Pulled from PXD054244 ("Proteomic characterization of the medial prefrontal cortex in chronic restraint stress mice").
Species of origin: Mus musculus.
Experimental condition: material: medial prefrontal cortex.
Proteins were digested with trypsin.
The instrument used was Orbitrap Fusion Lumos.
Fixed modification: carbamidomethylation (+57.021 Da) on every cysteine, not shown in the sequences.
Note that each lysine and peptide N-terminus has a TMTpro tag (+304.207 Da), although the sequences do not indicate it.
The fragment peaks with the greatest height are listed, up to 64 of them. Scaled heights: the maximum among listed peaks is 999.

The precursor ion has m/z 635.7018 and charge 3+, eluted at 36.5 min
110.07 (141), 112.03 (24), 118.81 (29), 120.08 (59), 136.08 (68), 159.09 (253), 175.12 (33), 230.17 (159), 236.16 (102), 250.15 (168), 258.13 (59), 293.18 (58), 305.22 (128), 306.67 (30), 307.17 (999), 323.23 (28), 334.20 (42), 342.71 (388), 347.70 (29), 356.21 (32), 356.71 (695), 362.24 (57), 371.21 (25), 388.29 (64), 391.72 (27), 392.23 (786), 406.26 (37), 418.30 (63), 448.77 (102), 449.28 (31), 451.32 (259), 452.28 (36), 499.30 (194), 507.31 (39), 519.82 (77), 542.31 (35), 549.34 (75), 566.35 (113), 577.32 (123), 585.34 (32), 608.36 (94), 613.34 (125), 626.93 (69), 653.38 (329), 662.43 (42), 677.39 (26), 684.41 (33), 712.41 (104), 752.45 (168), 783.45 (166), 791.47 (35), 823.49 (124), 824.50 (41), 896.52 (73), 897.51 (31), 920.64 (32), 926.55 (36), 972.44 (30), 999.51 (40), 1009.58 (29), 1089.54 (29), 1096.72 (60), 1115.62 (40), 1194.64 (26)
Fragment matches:
110.07: Imm-H
159.09: Imm-W
250.15: b2++
258.13: int. WA
305.22: intact tag
307.17: b3++
347.70: b4-H2O++
356.71: b4++
362.24: b1+
371.21: int. ALW
392.23: b5++
448.77: b6++
451.32: y1+
499.30: b2+
566.35: y2+
577.32: b8++
585.34: a3+
613.34: b3+
653.38: y3+
684.41: a4+
712.41: b4+
752.45: y4+
783.45: b5+
823.49: y5+
896.52: b6+
Assignment: GHNVALWAVSDK
Confidence in the match: very strong
Formula: C74[13C]14H139N19[15N]4O23
Theoretical neutral mass: 1904.0765 Da
Bonds covered: 11 of 11
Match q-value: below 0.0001
Neutral mass: 1904.084 Da
Order not fixed by the main ion series: none